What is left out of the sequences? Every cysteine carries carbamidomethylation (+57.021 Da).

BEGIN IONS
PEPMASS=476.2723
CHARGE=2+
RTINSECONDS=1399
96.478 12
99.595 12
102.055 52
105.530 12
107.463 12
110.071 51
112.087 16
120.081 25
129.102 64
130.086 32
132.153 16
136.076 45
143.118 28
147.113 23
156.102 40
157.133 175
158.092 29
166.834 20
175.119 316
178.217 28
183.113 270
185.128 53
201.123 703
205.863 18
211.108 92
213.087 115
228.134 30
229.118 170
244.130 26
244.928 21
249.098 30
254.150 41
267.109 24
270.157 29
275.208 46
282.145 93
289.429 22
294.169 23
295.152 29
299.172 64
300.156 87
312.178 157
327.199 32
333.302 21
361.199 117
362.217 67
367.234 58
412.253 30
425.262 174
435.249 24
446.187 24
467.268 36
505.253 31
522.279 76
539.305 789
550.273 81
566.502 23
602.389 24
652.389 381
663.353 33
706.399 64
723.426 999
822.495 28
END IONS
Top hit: EVAINLHR
Posterior probability: 0.99
Close rivals: none found
Theoretical neutral mass: 950.5298 Da | Error: +0.3 ppm | Explained intensity: 77% | Bond coverage: 7 of 7 | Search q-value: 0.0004 | From protein: Hypothetical lipoprotein (Fjoh_1874, A5FIR7) | Protein's organism: Flavobacterium johnsoniae | Observed mass: 950.530 Da
Assigned peaks:
m/z 102.055: a1
m/z 110.071: H immonium
m/z 112.087: R-NH3 immonium
m/z 157.133: internal AI-CO
m/z 158.092: y1-NH3
m/z 175.119: y1
m/z 185.128: internal AI
m/z 201.123: a2
m/z 211.108: b2-H2O
m/z 228.134: internal IN
m/z 229.118: b2
m/z 270.157: y4++
m/z 282.145: b3-H2O
m/z 294.169: y2-H2O
m/z 295.152: y2-NH3
m/z 299.172: internal AIN
m/z 300.156: b3
m/z 312.178: y2
m/z 362.217: y6++
m/z 412.253: internal AINL
m/z 425.262: y3
m/z 467.268: p-H2O++
m/z 522.279: y4-NH3
m/z 539.305: y4
m/z 652.389: y5
m/z 706.399: y6-NH3
m/z 723.426: y6
m/z 822.495: y7

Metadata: Species sampled: Flavobacterium johnsoniae UW101. Enzyme used for proteolysis: trypsin. Spectra from Orbitrap Fusion Lumos.